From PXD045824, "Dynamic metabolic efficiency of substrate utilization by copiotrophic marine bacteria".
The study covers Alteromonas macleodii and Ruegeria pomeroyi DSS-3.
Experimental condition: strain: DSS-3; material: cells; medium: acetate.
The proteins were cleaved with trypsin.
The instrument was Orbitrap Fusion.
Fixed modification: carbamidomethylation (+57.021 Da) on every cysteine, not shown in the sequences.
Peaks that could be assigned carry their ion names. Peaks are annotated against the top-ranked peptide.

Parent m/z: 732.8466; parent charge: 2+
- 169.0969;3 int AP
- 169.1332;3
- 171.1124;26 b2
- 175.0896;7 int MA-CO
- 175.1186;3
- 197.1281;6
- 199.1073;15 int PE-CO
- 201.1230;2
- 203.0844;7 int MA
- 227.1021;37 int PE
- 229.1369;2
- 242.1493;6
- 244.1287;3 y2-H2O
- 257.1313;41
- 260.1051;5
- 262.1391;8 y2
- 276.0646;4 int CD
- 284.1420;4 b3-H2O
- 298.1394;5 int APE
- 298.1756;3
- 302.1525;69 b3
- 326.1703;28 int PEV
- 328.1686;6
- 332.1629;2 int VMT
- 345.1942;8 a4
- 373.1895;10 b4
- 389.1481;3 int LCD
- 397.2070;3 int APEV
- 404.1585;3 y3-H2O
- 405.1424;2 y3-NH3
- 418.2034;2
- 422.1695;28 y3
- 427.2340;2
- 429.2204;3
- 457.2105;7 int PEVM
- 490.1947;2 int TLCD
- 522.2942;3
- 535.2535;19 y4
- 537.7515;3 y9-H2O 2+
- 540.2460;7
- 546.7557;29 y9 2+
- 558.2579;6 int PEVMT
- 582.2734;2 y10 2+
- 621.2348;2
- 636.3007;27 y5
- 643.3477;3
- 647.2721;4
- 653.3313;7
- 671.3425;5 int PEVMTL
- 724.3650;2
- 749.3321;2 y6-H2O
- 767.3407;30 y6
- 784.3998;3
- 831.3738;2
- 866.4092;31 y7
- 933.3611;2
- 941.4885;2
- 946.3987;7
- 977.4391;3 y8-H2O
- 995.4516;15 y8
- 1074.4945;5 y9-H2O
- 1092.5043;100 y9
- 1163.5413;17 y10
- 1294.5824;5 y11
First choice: GLMAPEVMTLCDK
Reliability: 99%
PTMs: only the fixed ones
Elemental formula: C61H105N15O20S3
Monoisotopic mass: 1463.6822 Da
Mass error: -2.5 ppm
Explained intensity: 82%
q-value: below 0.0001
Protein: Isobutyryl-CoA dehydrogenase (SPO0693, Q5LVK7)
Location: 139-151
Observed mass: 1463.679 Da